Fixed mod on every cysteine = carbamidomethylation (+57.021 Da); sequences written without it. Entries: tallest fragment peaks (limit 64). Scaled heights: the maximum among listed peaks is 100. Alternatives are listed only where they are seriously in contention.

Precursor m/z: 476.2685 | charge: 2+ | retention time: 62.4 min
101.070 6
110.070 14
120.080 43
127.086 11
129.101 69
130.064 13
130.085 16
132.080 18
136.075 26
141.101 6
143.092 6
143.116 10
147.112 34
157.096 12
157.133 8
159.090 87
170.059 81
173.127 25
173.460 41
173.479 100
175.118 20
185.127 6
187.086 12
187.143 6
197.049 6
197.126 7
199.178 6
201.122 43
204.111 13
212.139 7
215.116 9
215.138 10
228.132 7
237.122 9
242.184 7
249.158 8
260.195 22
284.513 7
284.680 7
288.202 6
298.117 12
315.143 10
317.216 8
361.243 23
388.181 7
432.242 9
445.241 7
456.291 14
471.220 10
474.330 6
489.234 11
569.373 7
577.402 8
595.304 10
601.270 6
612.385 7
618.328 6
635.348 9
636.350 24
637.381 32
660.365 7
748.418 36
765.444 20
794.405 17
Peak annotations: y1 +K = 147.112 | y2 +L = 260.195 | y3 +T = 361.243 | y4 +I = 474.330 | y5 +Y = 637.381 | y6 +Q = 765.444 | b2 +WQ = 315.143 | y1-H2O = 129.101 | y1-NH3 = 130.085 | y2-H2O = 242.184 | y6-NH3 = 748.418 | b2-NH3 = 298.117 | imm. Q = 101.070 | imm. Y = 136.075 | imm. W = 159.090
Shortlist:
#1 WQYITLK (confidence 99%)
Monoisotopic mass: 950.5226 Da
Share of listed intensity explained: 35%
Bond coverage: 6 of 6
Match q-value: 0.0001
Observed mass: 950.522 Da

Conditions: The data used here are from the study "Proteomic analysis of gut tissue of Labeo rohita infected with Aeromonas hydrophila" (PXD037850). The sample was taken from Labeo rohita. Conditions of this sample: material: intestine tissue; treatment: vehicle (PBS injection); time: 48 hours post infection. Cleavage enzyme: trypsin. The spectra come from Orbitrap Fusion, and fragmentation was by HCD.